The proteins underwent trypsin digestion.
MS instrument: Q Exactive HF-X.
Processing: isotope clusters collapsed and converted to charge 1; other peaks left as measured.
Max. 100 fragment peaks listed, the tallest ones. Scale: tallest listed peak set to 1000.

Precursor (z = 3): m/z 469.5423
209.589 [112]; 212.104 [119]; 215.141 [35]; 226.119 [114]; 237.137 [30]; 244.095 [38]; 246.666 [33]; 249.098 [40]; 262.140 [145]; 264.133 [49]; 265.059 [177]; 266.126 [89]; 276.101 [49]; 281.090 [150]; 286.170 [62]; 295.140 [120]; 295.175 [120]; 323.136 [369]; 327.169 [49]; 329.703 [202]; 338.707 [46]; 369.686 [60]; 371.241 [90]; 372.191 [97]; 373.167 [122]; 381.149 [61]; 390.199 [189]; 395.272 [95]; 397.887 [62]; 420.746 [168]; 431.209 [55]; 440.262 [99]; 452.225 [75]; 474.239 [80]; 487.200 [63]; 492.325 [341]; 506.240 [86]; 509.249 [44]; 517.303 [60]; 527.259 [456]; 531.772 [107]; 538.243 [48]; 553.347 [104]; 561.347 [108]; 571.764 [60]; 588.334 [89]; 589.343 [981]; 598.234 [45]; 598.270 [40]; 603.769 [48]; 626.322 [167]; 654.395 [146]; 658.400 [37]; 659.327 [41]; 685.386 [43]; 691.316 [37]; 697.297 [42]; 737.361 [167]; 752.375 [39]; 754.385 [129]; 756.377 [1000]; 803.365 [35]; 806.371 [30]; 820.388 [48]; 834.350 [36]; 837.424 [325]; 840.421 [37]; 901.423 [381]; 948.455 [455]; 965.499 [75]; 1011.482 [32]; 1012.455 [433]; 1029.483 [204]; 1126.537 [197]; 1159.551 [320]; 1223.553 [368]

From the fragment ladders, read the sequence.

Precursor (3+) at m/z 469.5423: neutral mass 1405.605 Da.

In the y series, reading runs from the C-terminus and begins at water plus a proton (19.018):
y2 262.140: +243.122 = a gap, perhaps D + K, or R + S
y3 390.199: +128.059 = Q
y4 527.259: +137.060 = H
y5 626.322: +99.063 = V
y6 754.385: +128.063 = Q
y7 901.423: +147.038 = M(+15.99)
y8 1029.483: +128.060 = Q
y9 1126.537: +97.054 = P
Taking the last y ion from MH+ leaves 280.08 = a gap that this step does not resolve

Combined: [280.08]PQM[Oxidation]QVHQ[243.122]. These steps give only the mass of each gap.

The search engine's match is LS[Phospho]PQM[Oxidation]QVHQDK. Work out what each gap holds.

- LS[Phospho]: calculated 280.082, observed 280.08
- DK: calculated 243.122, observed 243.122
Its calculated mass is 1405.606 Da, and the precursor gives 1405.605.

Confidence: confident
Interpreted peaks: y2 = 262.140 | y3 = 390.199 | y4 = 527.259 | y4++ = 264.133 | y5 = 626.322 | y6 = 754.385 | y7 = 901.423 | y8 = 1029.483 | y9 = 1126.537 | b2 = 281.090 | y3-H2O = 372.191 | y4-H2O = 509.249 | y6-NH3 = 737.361 | y7-CH4SO = 837.424 | y8-H2O = 1011.482 | y8-NH3 = 1012.455 | y8-H2O++ = 506.240